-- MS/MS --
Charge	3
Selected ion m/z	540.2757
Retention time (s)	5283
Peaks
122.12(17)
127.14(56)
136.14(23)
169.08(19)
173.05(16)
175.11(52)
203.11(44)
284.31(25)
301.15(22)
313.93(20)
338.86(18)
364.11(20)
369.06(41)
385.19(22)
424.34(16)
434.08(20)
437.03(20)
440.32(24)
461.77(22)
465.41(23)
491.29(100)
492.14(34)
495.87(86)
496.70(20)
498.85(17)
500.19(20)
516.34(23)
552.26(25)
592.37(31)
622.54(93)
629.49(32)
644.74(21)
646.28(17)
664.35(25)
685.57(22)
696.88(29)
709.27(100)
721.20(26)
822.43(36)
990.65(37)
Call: AMEALLPALSMGMQR [very strong]
Molecular formula: C68H119N19O20S3; Calculated monoisotopic mass: 1617.8041 Da; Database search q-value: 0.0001; Neutral mass: 1617.805 Da; Order not fixed by the main ion series: A1-M2, A4-L5, M13-R15
Identified fragments:
434.08	y3
491.29	y4
622.54	y5
709.27	y6
822.43	y7
990.65	y9
495.87	y9²⁺
552.26	y10²⁺
644.74	y12²⁺
203.11	b2
516.34	b5
629.49	b6
364.11	b7²⁺
385.19	b4-H2O
175.11	y1 or a2
492.14	y4 isotope

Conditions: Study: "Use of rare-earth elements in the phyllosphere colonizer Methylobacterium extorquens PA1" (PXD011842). The sample material stems from Methylorubrum extorquens PA1. The sample: strain: PA1; material: bacterial cells. Proteins were proteolysed with trypsin. Instrument: Orbitrap Fusion, HCD. Fragments were measured at unit resolution, so match them within 0.5 m/z.